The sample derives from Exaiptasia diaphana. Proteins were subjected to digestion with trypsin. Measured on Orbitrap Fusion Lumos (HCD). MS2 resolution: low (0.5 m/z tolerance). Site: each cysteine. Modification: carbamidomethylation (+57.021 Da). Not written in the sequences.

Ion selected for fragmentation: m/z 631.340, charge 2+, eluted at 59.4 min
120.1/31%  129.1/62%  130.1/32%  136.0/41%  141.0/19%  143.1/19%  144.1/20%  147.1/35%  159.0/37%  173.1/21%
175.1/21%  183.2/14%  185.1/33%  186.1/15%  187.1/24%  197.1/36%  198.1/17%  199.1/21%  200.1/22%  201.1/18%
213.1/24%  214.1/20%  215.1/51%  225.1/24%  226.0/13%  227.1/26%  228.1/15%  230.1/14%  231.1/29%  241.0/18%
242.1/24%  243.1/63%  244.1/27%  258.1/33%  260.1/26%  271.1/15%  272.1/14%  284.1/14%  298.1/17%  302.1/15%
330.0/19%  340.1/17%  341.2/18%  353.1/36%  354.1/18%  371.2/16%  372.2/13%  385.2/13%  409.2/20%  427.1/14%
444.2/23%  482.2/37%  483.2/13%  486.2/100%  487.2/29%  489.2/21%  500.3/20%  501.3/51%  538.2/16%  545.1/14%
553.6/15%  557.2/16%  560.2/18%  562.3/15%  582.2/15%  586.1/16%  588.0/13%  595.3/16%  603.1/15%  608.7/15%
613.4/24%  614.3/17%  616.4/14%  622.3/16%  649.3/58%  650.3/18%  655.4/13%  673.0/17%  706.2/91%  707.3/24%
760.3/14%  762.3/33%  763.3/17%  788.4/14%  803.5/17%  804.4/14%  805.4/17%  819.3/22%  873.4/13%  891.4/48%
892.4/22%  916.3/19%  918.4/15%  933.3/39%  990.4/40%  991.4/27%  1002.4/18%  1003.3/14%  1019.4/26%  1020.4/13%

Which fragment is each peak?
129.1 -> y1-H2O, 136.0 -> imm(Y), 147.1 -> y1, 215.1 -> a2, 225.1 -> b2-H2O, 242.1 -> y2-H2O, 243.1 -> b2, 260.1 -> y2, 353.1 -> b3-H2O, 371.2 -> b3, 482.2 -> b4-H2O, 486.2 -> y4, 487.2 -> y4 13C, 500.3 -> b4, 595.3 -> b5-H2O, 622.3 -> precursor-H2O++, 649.3 -> y5, 650.3 -> y5 13C, 762.3 -> y6, 763.3 -> y6 13C, 873.4 -> b7, 891.4 -> y7, 892.4 -> y7 13C, 1002.4 -> b8, 1003.3 -> b8 13C, 1019.4 -> y8, 1020.4 -> y8 13C

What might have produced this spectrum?
ELQELYPEIK, very strong

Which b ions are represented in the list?
b2, b3, b4, b7 and b8.

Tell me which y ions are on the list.
y1, y2, y4, y5, y6, y7 and y8.

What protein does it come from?
Nuclear autoantigenic sperm protein (A0A913X1M2), residues 442 to 451; number of other genes with the same peptide: 2.